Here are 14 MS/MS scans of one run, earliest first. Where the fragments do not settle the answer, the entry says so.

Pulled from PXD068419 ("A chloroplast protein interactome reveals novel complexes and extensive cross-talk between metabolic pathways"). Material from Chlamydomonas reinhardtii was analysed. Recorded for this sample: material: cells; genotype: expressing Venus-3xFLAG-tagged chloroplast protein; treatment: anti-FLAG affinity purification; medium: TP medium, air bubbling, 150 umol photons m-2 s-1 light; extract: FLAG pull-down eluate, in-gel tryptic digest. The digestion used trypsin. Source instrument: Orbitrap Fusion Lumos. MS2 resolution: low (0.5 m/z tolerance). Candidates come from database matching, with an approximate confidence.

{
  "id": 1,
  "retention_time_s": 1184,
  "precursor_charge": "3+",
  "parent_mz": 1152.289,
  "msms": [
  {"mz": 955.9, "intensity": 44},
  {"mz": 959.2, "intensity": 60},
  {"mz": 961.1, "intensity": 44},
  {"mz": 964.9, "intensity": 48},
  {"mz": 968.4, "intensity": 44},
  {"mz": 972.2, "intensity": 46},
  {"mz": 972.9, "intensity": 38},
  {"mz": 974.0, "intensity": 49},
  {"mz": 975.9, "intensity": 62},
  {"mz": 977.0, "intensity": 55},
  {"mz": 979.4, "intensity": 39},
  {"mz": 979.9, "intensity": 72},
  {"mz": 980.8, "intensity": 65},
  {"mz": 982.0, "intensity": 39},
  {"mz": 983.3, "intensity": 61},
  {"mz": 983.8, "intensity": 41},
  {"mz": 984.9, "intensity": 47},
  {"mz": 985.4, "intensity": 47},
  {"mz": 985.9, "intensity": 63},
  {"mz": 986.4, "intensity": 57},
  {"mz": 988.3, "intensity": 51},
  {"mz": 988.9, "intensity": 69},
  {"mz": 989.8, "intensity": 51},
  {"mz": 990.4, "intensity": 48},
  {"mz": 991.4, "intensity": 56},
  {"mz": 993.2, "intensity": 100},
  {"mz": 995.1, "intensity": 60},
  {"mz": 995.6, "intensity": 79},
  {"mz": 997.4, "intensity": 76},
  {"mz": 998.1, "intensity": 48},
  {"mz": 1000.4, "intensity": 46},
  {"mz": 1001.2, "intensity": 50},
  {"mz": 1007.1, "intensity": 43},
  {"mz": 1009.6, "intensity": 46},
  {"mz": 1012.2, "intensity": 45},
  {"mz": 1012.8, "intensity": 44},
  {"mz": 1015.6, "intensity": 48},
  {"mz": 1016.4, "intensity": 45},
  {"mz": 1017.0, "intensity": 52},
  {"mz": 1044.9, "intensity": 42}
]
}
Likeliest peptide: unidentified

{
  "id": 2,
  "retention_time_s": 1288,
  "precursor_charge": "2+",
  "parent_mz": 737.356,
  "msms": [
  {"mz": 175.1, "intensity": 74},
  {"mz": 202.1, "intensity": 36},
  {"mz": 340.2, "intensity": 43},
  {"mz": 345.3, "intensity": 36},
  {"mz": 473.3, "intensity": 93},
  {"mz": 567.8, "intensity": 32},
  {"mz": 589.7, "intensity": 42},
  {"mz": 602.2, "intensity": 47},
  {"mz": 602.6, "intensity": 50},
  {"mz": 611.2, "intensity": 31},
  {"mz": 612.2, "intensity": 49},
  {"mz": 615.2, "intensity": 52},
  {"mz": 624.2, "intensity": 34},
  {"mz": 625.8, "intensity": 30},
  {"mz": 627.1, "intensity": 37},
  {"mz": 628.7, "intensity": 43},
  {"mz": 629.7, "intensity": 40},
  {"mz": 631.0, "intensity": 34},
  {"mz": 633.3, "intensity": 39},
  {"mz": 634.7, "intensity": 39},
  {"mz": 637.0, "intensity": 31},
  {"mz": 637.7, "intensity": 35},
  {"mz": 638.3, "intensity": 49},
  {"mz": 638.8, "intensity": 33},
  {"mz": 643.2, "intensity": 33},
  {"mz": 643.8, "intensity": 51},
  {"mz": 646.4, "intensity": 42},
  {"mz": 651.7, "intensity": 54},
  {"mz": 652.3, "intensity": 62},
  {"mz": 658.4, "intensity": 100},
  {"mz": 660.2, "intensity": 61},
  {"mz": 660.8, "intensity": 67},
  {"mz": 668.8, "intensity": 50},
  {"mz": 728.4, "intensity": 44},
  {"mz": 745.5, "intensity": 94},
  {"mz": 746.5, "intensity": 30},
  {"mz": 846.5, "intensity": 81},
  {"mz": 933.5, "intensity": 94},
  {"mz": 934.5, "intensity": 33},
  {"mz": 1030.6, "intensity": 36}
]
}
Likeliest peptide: (pyro)-QNNSNSTSGKQAVR (almost certain, 99%)
Marked peaks: 175.1 = y1, 340.2 = b3, 345.3 = y3, 473.3 = y4, 567.8 = y11^2+, 611.2 = b6-17, 658.4 = y6, 728.4 = prec-18^2+, 745.5 = y7, 746.5 = y7 13C, 846.5 = y8, 933.5 = y9, 934.5 = y9 13C

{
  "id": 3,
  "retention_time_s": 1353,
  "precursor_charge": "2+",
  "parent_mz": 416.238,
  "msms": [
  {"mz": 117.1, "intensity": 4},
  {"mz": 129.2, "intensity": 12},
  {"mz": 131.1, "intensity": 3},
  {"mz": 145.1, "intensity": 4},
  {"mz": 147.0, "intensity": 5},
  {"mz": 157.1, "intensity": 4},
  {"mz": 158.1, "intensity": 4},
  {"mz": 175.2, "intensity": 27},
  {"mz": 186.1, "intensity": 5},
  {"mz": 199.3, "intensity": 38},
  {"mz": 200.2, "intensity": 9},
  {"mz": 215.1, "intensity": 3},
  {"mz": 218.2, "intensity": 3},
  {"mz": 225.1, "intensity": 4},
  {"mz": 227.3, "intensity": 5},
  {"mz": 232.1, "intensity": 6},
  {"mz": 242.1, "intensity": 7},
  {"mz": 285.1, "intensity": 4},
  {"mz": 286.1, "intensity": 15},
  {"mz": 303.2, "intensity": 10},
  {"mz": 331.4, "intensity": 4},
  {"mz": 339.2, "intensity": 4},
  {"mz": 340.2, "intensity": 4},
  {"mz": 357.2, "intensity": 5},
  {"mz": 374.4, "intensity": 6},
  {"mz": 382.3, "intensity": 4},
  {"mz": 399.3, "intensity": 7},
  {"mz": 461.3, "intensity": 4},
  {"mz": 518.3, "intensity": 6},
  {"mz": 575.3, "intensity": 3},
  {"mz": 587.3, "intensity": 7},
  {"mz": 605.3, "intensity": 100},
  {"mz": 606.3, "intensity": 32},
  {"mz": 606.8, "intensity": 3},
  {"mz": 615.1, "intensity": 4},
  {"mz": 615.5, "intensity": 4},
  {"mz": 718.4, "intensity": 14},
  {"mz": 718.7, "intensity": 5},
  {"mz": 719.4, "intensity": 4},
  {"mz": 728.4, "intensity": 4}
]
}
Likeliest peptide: IISGSAAGR (almost certain, 99%)
Taxon: Chlamydomonas reinhardtii
Marked peaks: 157.1 = y1-18, 158.1 = y1-17, 175.2 = y1, 199.3 = a2, 215.1 = y2-17, 227.3 = b2, 232.1 = y2, 286.1 = a3 or y3-17, 303.2 = y3, 357.2 = y4-17, 374.4 = y4, 461.3 = y5, 518.3 = y6, 587.3 = y7-18, 605.3 = y7, 606.3 = y7 13C, 718.4 = y8

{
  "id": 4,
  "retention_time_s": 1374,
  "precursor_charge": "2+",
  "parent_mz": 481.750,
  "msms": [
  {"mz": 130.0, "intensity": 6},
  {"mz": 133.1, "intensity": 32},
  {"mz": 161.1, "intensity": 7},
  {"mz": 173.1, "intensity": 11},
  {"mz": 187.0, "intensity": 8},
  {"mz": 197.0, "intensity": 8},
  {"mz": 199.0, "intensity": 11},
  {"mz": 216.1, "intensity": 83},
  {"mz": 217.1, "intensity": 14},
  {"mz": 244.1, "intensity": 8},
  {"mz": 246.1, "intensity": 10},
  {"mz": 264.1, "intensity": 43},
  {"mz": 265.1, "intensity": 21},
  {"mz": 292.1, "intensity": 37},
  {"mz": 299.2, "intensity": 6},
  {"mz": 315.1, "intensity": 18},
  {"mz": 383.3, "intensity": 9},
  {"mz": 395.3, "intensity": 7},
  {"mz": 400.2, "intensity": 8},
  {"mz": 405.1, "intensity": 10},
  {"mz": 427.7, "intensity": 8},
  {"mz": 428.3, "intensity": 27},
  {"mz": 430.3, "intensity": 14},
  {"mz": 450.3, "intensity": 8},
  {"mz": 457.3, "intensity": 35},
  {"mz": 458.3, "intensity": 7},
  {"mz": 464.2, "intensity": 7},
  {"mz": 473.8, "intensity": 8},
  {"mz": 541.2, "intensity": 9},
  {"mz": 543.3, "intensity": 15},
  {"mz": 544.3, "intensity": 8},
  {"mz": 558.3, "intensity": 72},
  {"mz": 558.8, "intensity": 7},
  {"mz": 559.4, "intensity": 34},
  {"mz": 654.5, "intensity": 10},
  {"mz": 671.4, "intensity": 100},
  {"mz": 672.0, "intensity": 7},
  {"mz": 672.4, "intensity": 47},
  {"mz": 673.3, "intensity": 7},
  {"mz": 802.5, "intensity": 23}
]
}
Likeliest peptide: C(cam)MITGRPK (almost certain, 99%)
Taxon: Chlamydomonas reinhardtii
Marked peaks: 130.0 = y1-17, 133.1 = a1, 244.1 = y2, 264.1 = a2, 292.1 = b2, 383.3 = y3-17, 400.2 = y3, 405.1 = b3, 457.3 = y4, 458.3 = y4 13C, 541.2 = y5-17, 558.3 = y5, 671.4 = y6, 802.5 = y7

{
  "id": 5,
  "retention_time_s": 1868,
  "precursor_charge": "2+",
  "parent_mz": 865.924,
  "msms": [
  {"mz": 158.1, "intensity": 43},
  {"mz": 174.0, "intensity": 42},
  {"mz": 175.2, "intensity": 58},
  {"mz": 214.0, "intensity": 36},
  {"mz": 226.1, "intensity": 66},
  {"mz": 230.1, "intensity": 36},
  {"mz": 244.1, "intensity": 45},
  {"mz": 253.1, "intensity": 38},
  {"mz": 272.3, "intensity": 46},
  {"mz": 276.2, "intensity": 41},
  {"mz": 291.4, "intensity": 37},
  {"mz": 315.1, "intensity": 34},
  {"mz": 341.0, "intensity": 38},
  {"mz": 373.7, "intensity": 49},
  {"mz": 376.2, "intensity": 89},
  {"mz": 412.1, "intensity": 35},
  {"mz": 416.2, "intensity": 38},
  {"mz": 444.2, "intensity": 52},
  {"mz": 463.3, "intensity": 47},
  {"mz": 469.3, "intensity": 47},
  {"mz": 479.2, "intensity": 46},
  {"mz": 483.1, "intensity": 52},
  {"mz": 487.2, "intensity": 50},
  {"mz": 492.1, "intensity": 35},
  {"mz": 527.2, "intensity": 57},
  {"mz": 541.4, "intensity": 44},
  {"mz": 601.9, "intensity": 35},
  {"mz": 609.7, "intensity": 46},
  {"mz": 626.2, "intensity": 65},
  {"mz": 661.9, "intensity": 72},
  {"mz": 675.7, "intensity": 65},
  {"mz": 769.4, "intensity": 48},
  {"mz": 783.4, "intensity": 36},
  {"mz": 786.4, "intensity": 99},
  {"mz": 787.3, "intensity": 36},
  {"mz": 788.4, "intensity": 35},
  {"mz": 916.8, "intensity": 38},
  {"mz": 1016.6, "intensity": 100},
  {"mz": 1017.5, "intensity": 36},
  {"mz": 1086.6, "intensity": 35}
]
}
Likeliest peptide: no confident match

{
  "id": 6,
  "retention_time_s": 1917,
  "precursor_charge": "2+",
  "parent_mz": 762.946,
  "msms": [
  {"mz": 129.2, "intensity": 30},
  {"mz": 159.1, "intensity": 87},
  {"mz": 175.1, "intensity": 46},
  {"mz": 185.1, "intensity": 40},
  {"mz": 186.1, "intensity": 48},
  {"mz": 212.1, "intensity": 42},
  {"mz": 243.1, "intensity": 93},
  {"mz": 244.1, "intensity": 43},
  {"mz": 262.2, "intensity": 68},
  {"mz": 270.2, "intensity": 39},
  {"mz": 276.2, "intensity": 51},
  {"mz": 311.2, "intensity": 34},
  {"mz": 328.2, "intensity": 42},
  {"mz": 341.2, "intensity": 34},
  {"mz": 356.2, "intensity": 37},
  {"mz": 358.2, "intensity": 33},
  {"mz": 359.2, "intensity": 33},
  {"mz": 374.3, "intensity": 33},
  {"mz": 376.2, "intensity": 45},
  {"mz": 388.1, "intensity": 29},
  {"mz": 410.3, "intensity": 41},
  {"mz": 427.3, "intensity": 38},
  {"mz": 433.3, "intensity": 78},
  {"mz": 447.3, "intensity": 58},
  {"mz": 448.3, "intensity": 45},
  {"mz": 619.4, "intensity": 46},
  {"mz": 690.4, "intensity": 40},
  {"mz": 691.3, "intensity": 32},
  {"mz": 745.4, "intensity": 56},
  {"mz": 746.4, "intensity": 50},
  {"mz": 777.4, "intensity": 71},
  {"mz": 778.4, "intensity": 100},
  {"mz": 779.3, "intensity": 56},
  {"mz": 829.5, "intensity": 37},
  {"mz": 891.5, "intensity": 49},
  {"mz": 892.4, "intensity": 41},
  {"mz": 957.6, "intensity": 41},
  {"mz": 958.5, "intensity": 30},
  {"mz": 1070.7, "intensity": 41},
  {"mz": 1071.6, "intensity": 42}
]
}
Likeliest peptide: GQGLVIKNNNLNLK (highly likely, 90%)
Taxon: Chlamydomonas reinhardtii
Marked peaks: 129.2 = y1-18, 186.1 = b2, 243.1 = b3, 356.2 = b4, 374.3 = y3, 829.5 = y7, 957.6 = y8, 958.5 = y8 13C, 1070.7 = y9

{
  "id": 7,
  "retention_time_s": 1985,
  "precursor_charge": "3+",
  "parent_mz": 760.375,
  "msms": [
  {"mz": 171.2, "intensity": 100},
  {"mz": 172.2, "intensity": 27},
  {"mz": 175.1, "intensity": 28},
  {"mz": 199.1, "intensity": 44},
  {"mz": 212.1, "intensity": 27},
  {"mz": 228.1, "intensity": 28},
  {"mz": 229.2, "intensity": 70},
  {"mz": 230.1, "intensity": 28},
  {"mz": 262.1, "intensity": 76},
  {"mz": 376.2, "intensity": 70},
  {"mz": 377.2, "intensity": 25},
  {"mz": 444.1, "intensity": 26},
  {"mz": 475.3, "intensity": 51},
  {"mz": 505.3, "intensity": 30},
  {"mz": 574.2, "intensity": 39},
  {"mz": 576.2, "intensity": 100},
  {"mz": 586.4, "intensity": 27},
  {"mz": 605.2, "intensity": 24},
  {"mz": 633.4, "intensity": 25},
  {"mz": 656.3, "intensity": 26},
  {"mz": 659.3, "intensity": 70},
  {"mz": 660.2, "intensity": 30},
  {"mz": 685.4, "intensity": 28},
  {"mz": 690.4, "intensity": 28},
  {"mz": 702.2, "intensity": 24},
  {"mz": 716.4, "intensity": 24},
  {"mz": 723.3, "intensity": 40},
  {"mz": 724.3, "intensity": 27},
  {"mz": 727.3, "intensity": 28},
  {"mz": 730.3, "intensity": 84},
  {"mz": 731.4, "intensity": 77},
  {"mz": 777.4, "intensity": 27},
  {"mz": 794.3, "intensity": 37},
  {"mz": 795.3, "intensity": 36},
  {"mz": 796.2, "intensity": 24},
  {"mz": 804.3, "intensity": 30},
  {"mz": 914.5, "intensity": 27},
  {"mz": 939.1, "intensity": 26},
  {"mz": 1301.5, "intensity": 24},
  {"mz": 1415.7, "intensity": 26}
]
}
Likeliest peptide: VVNNFVKLVDDNQAM(ox)ANESR (almost certain, 99%)
Taxon: Chlamydomonas reinhardtii
Marked peaks: 171.2 = a2, 175.1 = y1, 199.1 = b2, 262.1 = y2, 505.3 = y4, 574.2 = b5, 576.2 = y5, 656.3 = b6-17 or y17^3+, 723.3 = y6, 727.3 = y19^3+, 777.4 = y7-17, 794.3 = y7, 804.3 = y14^2+, 914.5 = b8

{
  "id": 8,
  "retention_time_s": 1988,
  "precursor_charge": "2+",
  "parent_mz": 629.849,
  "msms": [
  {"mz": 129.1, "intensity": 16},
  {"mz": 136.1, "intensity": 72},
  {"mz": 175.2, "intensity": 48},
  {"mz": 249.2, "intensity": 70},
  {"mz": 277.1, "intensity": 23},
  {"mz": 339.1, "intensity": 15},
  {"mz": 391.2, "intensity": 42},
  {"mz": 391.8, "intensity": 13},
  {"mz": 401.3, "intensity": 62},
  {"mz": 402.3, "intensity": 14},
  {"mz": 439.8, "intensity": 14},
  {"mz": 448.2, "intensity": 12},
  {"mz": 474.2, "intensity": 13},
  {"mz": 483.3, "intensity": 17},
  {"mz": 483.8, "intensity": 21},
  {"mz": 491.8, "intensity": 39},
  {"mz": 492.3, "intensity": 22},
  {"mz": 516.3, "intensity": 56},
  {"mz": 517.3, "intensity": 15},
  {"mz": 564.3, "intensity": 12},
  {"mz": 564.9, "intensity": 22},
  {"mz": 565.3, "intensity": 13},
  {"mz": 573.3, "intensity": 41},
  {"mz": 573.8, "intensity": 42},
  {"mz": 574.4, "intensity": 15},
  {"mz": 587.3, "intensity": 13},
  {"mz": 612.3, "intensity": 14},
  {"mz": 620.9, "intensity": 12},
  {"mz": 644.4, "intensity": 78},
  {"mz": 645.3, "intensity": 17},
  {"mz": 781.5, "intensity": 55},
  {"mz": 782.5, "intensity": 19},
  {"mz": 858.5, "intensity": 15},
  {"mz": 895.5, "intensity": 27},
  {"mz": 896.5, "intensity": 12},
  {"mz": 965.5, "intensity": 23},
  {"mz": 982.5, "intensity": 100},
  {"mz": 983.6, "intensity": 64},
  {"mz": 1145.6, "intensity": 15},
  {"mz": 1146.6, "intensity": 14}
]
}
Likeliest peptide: IYSNHKDILR (almost certain, 99%)
Taxon: Chlamydomonas reinhardtii
Marked peaks: 136.1 = Y immonium, 175.2 = y1, 249.2 = a2, 277.1 = b2, 391.2 = y6^2+, 401.3 = y3, 402.3 = y3 13C, 448.2 = y7^2+, 491.8 = y8^2+, 516.3 = y4, 517.3 = y4 13C, 564.3 = y9-18^2+, 573.8 = y9^2+, 587.3 = a5, 620.9 = prec-18^2+, 644.4 = y5, 645.3 = y5 13C, 781.5 = y6, 782.5 = y6 13C, 858.5 = b7, 895.5 = y7, 896.5 = y7 13C, 965.5 = y8-17, 982.5 = y8, 983.6 = y8 13C, 1145.6 = y9

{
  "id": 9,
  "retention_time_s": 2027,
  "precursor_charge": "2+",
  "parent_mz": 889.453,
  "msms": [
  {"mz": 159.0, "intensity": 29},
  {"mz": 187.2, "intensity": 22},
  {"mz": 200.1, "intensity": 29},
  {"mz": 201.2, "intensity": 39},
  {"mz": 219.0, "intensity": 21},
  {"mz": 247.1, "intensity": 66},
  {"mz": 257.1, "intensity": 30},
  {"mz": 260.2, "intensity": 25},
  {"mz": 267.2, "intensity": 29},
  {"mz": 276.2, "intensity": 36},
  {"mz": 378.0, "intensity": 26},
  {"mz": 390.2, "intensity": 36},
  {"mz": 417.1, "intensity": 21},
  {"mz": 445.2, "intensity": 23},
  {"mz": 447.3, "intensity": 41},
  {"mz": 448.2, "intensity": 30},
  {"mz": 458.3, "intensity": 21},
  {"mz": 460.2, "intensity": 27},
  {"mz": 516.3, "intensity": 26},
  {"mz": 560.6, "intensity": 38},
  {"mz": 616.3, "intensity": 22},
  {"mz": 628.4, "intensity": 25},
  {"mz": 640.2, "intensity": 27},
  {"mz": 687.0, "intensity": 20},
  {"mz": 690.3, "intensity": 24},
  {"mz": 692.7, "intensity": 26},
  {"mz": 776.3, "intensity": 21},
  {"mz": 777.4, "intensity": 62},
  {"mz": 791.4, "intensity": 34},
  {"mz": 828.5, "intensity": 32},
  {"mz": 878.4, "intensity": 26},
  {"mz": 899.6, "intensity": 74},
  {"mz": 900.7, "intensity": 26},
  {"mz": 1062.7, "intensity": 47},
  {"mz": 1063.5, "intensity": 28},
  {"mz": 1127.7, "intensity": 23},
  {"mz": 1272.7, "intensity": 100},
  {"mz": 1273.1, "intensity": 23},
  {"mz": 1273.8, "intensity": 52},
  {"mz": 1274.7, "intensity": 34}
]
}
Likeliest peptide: MDMQPIYAVTPATLAR (almost certain, 99%)
Taxon: Chlamydomonas reinhardtii
Marked peaks: 219.0 = a2, 247.1 = b2, 378.0 = b3, 460.2 = y4, 628.4 = y6, 828.5 = y8, 899.6 = y9, 900.7 = y9 13C, 1062.7 = y10, 1063.5 = y10 13C, 1272.7 = y12

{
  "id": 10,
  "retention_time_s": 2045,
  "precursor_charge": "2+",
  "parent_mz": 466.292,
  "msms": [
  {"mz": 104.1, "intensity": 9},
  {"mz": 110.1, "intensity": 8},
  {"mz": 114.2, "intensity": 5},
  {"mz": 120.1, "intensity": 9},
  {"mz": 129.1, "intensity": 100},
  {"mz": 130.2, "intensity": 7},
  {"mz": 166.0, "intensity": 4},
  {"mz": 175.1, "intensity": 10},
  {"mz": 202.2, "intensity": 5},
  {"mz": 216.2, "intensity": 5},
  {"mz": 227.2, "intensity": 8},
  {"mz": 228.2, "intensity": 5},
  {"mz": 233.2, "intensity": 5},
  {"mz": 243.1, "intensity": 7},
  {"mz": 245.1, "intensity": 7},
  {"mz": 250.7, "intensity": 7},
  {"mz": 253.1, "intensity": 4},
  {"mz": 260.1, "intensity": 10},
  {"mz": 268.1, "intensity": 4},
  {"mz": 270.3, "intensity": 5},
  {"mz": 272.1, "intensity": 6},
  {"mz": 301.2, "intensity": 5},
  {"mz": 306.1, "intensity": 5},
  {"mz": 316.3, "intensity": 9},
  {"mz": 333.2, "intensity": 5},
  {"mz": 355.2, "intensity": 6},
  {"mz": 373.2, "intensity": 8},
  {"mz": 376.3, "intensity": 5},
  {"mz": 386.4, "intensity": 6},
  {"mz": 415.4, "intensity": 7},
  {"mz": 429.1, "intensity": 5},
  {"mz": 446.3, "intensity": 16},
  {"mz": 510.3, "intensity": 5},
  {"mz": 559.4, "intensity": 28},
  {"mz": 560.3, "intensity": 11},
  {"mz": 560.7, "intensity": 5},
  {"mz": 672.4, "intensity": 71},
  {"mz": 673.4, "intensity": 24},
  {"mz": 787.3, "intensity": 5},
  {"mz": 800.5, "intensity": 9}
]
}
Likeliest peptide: MKLLLASR (almost certain, 98%)
Taxon: Chlamydomonas reinhardtii
Marked peaks: 175.1 = y1, 243.1 = b2-17, 245.1 = y2-17, 260.1 = b2, 333.2 = y3, 355.2 = b3-18, 373.2 = b3, 429.1 = y4-17, 446.3 = y4, 559.4 = y5, 560.3 = y5 13C, 672.4 = y6, 673.4 = y6 13C, 800.5 = y7

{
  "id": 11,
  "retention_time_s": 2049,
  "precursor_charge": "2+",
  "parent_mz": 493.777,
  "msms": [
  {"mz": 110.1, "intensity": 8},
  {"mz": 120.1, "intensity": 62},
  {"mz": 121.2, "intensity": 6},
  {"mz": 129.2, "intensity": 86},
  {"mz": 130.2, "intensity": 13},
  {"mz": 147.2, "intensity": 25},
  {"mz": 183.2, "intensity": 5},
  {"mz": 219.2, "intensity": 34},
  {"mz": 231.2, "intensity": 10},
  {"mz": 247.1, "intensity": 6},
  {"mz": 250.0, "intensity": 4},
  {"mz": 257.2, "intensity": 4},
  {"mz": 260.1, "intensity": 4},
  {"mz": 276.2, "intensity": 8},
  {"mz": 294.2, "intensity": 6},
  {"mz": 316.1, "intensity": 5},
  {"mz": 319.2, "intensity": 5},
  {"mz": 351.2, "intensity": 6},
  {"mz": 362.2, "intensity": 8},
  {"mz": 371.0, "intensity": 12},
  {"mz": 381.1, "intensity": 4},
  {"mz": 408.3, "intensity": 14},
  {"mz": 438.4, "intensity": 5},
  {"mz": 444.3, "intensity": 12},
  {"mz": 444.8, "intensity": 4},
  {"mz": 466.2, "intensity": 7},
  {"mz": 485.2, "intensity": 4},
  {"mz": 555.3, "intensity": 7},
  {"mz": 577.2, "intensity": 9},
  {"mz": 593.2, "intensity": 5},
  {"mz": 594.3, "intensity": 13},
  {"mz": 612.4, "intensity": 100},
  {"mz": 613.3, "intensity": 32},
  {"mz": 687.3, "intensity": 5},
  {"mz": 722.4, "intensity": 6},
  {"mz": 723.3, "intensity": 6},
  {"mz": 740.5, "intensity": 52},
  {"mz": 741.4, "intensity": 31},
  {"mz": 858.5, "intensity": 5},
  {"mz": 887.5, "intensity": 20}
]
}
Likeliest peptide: VFKGFGGFK (almost certain, 99%)
Taxon: Chlamydomonas reinhardtii
Marked peaks: 120.1 = F immonium, 129.2 = y1-18, 147.2 = y1, 219.2 = a2, 247.1 = b2, 276.2 = y2-18, 294.2 = y2, 351.2 = y3, 371.0 = y7^2+, 408.3 = y4, 444.3 = y8^2+, 555.3 = y5, 594.3 = y6-18, 612.4 = y6, 613.3 = y6 13C, 722.4 = y7-18, 740.5 = y7, 741.4 = y7 13C, 887.5 = y8

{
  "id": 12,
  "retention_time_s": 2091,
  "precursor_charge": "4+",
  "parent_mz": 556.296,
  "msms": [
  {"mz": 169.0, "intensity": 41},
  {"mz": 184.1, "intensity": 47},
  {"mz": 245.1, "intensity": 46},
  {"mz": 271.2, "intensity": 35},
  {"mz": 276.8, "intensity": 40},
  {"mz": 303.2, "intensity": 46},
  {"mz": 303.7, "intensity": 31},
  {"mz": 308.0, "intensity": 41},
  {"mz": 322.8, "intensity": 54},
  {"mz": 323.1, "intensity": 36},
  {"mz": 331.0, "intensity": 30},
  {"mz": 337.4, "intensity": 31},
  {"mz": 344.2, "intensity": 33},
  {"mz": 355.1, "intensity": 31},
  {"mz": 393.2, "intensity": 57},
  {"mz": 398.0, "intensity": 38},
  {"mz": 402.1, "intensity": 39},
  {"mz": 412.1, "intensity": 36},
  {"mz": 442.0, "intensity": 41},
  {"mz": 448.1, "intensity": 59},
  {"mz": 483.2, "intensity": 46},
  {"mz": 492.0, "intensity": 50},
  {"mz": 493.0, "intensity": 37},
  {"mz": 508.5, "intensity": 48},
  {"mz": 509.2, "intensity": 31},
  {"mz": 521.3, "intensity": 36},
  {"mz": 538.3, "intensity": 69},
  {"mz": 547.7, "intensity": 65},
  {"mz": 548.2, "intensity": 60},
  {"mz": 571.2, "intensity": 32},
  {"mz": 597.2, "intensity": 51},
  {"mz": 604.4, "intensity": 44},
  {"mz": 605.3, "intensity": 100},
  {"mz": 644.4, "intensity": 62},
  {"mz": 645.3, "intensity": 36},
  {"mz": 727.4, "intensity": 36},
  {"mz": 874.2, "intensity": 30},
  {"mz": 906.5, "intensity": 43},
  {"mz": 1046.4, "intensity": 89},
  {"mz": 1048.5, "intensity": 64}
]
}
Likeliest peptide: KTVLMAAGLYKPAADSPDFAR (highly likely, 90%)
Taxon: Chlamydomonas reinhardtii
Marked peaks: 322.8 = b6^2+, 393.2 = y3, 605.3 = y5, 644.4 = b6, 1046.4 = y10, 1048.5 = b10

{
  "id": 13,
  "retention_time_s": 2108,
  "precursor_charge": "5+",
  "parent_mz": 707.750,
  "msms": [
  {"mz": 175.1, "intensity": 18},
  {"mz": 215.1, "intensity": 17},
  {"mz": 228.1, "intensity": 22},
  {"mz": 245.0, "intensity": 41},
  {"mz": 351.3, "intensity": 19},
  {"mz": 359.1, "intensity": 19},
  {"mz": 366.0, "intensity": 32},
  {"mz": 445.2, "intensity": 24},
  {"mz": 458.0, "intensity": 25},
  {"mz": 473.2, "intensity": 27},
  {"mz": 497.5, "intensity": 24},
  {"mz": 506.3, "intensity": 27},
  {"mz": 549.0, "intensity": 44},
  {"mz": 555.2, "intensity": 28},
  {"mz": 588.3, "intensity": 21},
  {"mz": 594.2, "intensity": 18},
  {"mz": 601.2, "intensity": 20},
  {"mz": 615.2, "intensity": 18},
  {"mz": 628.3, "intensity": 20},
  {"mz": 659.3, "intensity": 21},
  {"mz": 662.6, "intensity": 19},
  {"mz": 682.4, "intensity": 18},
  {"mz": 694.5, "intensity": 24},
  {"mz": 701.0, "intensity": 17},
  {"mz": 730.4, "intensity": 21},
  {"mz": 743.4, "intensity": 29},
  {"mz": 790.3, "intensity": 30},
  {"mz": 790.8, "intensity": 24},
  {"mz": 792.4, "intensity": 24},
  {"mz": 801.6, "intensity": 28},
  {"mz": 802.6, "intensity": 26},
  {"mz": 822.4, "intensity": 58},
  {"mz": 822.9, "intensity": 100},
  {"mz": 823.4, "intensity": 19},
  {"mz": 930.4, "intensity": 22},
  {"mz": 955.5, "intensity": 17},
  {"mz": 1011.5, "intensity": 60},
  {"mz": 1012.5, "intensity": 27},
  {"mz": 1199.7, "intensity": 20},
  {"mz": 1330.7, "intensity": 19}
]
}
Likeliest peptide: AVAESAVDVESYVDELDVPM(ox)AESTPLAAAGEKVR (highly likely, 90%)
Taxon: Chlamydomonas reinhardtii
Marked peaks: 175.1 = y1, 366.0 = y7^2+, 458.0 = y9^2+ or b5, 506.3 = y10^2+, 588.3 = y5, 628.3 = b7, 659.3 = y6, 730.4 = y7, 743.4 = b8, 801.6 = y8, 822.9 = y16^2+, 1011.5 = y10, 1012.5 = y10 13C, 1199.7 = y12

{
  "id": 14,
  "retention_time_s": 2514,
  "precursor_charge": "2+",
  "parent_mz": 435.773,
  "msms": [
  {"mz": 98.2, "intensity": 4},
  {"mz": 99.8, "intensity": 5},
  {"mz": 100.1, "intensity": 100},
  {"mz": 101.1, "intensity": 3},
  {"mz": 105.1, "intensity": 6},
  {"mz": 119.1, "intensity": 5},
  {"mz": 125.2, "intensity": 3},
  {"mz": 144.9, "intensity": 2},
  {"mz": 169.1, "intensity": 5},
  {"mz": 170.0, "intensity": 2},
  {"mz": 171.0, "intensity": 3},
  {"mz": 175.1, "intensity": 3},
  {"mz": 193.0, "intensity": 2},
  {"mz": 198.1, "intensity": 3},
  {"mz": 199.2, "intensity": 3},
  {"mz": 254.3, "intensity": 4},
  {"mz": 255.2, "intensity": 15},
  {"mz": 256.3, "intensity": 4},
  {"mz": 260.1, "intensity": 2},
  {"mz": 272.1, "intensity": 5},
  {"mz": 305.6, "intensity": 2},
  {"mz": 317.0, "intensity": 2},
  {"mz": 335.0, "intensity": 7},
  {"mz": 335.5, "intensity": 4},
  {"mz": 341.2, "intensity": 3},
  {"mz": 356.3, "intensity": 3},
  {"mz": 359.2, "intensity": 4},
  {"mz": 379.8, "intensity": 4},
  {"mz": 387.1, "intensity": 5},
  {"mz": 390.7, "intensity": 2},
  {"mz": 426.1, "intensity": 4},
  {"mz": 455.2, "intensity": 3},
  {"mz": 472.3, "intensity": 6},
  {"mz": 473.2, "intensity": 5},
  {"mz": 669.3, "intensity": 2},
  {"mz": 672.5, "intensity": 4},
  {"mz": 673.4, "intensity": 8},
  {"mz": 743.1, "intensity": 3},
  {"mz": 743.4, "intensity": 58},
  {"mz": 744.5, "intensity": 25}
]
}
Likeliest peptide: not identified